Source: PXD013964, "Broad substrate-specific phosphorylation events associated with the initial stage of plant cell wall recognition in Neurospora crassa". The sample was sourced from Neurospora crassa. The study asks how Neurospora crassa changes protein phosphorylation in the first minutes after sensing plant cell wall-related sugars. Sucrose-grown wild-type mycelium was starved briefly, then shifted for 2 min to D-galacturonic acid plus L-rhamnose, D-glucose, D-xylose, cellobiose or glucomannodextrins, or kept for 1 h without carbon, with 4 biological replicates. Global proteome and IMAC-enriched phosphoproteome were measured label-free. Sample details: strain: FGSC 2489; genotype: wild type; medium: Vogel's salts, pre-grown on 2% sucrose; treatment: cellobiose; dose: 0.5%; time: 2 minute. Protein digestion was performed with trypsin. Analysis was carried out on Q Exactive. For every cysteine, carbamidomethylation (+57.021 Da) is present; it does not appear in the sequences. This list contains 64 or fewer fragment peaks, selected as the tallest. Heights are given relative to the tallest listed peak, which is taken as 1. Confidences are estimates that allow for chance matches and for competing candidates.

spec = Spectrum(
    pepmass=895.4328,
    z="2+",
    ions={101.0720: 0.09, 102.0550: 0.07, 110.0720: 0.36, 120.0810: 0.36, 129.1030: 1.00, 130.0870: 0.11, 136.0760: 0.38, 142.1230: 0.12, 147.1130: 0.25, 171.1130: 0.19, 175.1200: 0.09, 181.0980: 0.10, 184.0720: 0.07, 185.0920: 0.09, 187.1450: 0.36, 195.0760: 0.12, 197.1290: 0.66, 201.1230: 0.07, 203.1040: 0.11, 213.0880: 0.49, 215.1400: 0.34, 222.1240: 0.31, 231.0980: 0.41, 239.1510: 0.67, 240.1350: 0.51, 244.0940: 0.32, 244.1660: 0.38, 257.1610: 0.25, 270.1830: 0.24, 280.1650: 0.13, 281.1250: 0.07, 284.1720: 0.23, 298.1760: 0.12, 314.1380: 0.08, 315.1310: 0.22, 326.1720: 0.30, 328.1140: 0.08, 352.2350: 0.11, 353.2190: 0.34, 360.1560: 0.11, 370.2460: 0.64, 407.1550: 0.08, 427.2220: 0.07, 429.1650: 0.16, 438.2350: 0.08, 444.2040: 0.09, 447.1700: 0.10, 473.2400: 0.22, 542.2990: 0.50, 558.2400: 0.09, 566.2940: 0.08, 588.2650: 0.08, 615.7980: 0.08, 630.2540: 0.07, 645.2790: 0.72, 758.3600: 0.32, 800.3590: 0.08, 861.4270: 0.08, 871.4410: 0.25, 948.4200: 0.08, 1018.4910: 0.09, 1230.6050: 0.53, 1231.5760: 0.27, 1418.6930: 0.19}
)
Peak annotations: 147.1130 [y(1)], 284.1720 [y(2)], 444.2040 [y(3)], 558.2400 [y(4)], 645.2790 [y(5)], 758.3600 [y(6)], 871.4410 [y(7)], 1230.6050 [y(10)], 615.7980 [y(10)^2], 215.1400 [b(2)], 129.1030 [y(1)-H2O], 130.0870 [y(1)-NH3], 197.1290 [b(2)-H2O], 326.1720 [b(3)-H2O], 427.2220 [b(4)-H2O], 187.1450 [a(2)], 328.1140 [internal-DPD], 360.1560 [internal-PDF], 429.1650 [internal-TDPD], 447.1700 [internal-TETD], 473.2400 [internal-PDFL], 102.0550 [imm. E], 110.0720 [imm. H], 120.0810 [imm. F]
Proposed peptide: ITETDPDFLISNCHK, probability 90%
Monoisotopic mass: 1788.8352 Da
Error: +8.8 ppm
Intensity explained: 45%
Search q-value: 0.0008
Source protein: Hercynylcysteine sulfoxide lyase (egt-2, A7UX13)
Residues: 233-247
Taxon: Neurospora crassa
Observed mass: 1788.851 Da
Residues whose order the peaks leave open: I1-T2, E3-D5, P6-F8